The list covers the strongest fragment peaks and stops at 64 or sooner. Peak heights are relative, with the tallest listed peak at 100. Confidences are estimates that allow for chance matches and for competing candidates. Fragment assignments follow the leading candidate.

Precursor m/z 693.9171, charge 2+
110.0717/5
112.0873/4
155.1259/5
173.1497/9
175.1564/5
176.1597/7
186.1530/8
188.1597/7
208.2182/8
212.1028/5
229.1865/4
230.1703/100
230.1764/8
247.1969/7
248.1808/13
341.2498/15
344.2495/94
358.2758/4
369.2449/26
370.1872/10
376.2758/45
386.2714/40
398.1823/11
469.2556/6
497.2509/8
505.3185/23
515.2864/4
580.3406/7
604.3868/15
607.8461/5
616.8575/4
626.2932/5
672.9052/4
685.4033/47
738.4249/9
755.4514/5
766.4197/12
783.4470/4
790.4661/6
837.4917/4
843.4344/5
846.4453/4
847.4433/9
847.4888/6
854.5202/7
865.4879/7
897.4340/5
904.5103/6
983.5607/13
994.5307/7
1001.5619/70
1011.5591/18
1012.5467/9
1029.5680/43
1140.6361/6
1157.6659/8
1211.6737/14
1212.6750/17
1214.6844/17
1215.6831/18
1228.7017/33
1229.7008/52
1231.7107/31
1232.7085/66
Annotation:
376.2758	y1 +K[+229.1629]
505.3185	y2 +E
604.3868	y3 +V
790.4661	y4 +W
847.4888	y5 +G
904.5103	y6 +G
1001.5619	y7 +P
386.2714	b1 +[+229.1629]-R
783.4470	b5
1011.5591	b7 +VE
983.5607	y7-18
580.3406	b4-17
766.4197	b5-17
865.4879	b6-17
994.5307	b7-17
358.2758	a1
755.4514	a5
685.4033	prec-17^2
212.1028	int. PGG
398.1823	int. PGGW
497.2509	int. PGGWV
626.2932	int. PGGWVE
112.0873	immonium R-17
230.1703	intact tag
Proposed peptide: [+229.1629]-RPGGWVEK[+229.1629]
Probability: 99%
Molecular formula: C58[13C]8H105N15[15N]2O15
Monoisotopic mass: 1385.8185 Da
Share of listed intensity explained: 43%
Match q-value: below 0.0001
Source protein: Sodium/potassium-transporting ATPase subunit alpha-1 (ATP1A1, P05023)
Residues: 1012-1019
Protein's organism: Homo sapiens
Neutral mass: 1385.820 Da
Order taken from the database: none

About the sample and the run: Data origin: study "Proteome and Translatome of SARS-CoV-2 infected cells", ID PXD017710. The specimen is from Homo sapiens. Conditions of this sample: run type: fraction series; material: cells; fraction: 6. Protease used: trypsin. MS/MS on Q Exactive HF, fragmentation by HCD.